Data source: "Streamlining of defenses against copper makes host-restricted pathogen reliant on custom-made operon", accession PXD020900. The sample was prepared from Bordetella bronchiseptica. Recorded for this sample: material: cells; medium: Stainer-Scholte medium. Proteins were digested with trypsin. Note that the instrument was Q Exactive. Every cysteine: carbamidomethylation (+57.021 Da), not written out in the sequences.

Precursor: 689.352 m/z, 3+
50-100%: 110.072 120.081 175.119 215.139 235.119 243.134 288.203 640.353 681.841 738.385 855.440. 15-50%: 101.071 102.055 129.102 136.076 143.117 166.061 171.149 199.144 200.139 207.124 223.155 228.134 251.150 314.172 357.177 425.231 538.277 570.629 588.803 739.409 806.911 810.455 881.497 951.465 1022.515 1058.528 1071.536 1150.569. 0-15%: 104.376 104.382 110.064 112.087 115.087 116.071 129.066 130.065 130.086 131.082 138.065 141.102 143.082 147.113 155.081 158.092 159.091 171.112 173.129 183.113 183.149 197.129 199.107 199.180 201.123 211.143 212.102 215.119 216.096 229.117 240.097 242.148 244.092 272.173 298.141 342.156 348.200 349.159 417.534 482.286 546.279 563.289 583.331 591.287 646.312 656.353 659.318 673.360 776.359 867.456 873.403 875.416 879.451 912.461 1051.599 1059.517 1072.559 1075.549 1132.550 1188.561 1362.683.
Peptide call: LENPHLWTPEFREEIR 0.99
Modified residues: none; Theoretical neutral mass: 2065.0381 Da; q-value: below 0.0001; Stretches of unproven order: L1-E2, P9-E10, F11-E14
Fragment annotation: {"110.072": "imm H", "288.203": "y2", "235.119": "internal PH", "738.385": "y11++", "175.119": "y1", "215.139": "a2", "681.841": "y10++", "243.134": "b2", "120.081": "imm F", "855.440": "y13++", "538.277": "y8++", "251.150": "internal HL", "425.231": "y6++", "806.911": "y12++", "357.177": "b3", "207.124": "internal PH-CO", "223.155": "internal HL-CO", "570.629": "y13+++", "588.803": "y9++", "102.055": "imm E", "1058.528": "y8-NH3", "1075.549": "y8", "659.318": "internal PEFRE", "159.091": "imm W", "912.461": "y14++", "158.092": "y1-NH3", "199.107": "internal TP", "244.092": "internal EN", "112.087": "imm R-NH3", "591.287": "b5", "563.289": "a5", "1362.683": "y10", "212.102": "internal NP", "171.112": "internal TP-CO", "348.200": "internal PHL", "349.159": "internal NPH", "216.096": "internal EN-CO"}